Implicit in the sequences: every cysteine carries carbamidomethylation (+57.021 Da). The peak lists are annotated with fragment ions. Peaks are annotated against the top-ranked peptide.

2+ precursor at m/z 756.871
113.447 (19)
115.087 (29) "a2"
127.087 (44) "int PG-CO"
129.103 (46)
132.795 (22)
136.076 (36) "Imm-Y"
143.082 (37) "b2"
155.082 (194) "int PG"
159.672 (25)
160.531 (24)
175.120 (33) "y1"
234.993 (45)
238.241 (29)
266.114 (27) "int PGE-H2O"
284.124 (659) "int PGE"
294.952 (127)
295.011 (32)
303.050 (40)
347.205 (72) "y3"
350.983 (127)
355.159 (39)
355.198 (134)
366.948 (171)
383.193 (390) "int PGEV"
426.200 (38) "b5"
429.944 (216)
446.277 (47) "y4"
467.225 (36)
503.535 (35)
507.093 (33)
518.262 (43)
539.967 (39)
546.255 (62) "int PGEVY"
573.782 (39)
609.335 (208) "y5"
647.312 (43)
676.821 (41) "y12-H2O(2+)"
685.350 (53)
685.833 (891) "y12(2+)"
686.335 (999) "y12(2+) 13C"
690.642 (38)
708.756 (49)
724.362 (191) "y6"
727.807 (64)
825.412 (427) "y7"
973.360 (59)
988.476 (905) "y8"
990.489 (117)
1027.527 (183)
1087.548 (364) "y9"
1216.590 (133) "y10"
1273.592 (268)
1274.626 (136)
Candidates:
- AAPGEVYTDYVATR (almost certain, 99%)
Modifications: none; Formula: C67H101N17O23; Intensity explained: 71%; Protein: Cyclin-dependent kinase-like 2 (CDKL2, Q92772); Location: 152-165; Measured neutral mass: 1511.727 Da

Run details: Taxon: Homo sapiens. Ion dissociation was performed by HCD.